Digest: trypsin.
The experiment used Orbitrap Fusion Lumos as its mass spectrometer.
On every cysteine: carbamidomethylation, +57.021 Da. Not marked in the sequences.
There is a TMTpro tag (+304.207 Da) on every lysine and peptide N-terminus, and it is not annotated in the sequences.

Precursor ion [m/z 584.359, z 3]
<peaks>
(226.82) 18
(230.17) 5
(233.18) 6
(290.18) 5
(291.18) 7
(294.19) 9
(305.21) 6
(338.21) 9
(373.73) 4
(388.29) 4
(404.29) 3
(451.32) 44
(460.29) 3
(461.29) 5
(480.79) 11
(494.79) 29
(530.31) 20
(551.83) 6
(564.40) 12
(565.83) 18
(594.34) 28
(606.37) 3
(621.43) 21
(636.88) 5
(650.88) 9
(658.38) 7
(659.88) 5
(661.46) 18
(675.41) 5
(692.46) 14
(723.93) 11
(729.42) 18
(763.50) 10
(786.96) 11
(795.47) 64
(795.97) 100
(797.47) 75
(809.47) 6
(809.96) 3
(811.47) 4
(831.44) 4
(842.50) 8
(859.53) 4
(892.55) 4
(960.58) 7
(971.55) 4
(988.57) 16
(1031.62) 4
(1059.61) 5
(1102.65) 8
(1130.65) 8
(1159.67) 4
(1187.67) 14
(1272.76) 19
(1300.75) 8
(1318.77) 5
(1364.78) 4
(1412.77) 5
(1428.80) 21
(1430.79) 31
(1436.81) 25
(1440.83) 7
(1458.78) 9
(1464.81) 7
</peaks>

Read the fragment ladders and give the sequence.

Precursor m/z 584.359, charge 3+, neutral mass 1750.055 Da.

Stepping through the y ions from the C-terminus, beginning from water plus a proton (19.018):
y1 451.32: +432.30 = K(+304.21)
y2 564.40: +113.08 = L/I
y3 621.43: +57.03 = G
y4 692.46: +71.03 = A
y5 763.50: +71.04 = A
y6 892.55: +129.05 = E
Spacing between the final y ion and MH+: 858.51 = an unresolved gap

b-ion ladder, read starting at the N-terminus, from a single proton (1.007):
b1 404.29: +403.28 = V with the terminal +304.21
b3 675.41: +271.12 = a gap consistent with D + R
b5 859.53: +184.12 = a gap consistent with A + L/I
b6 988.57: +129.04 = E
b7 1059.61: +71.04 = A
b8 1130.65: +71.04 = A
b9 1187.67: +57.02 = G
b10 1300.75: +113.08 = L/I
(MH+ - H2O) less the final b ion: 432.30 = K(+304.21)

The steps fix V{271.12}{184.12}EAAGLK, where a mass stands for residues that they leave open. Each L may be isoleucine.

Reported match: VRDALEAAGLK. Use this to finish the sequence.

RD weighs 271.128, for the gap of 271.12.
AL weighs 184.121, for the gap of 184.12.
Calculated mass 1750.060 Da; observed 1750.055 Da.

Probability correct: 99%
Labelled peaks:
451.32,y(1)
494.79,b(6) 2+
594.34,b(9) 2+
621.43,y(3)
530.31,b(7) 2+
1272.76,a(10)
565.83,b(8) 2+
729.42,b(4)-NH3
988.57,b(6)
692.46,y(4)
1187.67,b(9)
564.40,y(2)
763.50,y(5)
338.21,b(3) 2+
650.88,b(10) 2+
1130.65,b(8)
1300.75,b(10)
1102.65,a(8)
842.50,b(5)-NH3
658.38,b(3)-NH3
960.58,a(6)
305.21,cleaved tag
1059.61,b(7)
675.41,b(3)
971.55,b(6)-NH3
1159.67,a(9)
373.73,b(4) 2+
892.55,y(6)
859.53,b(5)
1031.62,a(7)
404.29,b(1)